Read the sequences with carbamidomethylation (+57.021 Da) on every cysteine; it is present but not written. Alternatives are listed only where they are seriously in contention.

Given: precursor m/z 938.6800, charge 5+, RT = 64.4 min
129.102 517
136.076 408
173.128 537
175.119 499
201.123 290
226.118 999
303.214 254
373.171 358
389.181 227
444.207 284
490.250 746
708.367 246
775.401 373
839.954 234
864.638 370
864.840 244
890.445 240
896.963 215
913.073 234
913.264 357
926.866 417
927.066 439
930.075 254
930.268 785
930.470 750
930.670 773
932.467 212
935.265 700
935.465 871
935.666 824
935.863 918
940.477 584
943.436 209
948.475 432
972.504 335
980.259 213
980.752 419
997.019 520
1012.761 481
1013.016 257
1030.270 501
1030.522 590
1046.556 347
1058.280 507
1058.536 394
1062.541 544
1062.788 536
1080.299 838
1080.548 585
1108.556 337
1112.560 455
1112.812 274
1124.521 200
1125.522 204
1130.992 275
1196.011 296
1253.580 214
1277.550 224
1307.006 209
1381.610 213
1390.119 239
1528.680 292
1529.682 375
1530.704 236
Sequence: [Carbamyl]-SLEAQAEKYSQKEDRYEEEIKVLSDKLKEAETRAEFAER (prob. 90%)
PTMs: carbamylation on the N-terminus
Precursor error: +9.2 ppm
Taxon: Homo sapiens
Measured neutral mass: 4688.364 Da
Order taken from the database: S1-E3, Q5-K21, D25-K26, L27-E31, T32-E38
Labelled peaks: 175.12 -> y1, 490.25 -> y8^2+, 775.40 -> y13^2+, 896.96 -> y15^2+, 940.48 -> y16^2+, 997.02 -> y17^2+, 1046.56 -> y18^2+, 373.17 -> b3, 444.21 -> b4, 226.12 -> b2-H2O, 935.27 -> p-NH3^5+, 136.08 -> imm. Y, 935.47 -> p-NH3^5+ M+1, 935.67 -> p-NH3^5+ M+2, 935.86 -> p-NH3^5+ M+3

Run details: Taxon: Homo sapiens. Conditions of this sample: clinical group: histologically normal; time: fetal; material: ovary; extract: basic reversed-phase peptide fractionation; method: basic reversed-phase fractionation, LTQ Orbitrap Elite; fraction: 07. The sample was digested using trypsin. Fragmentation method: HCD.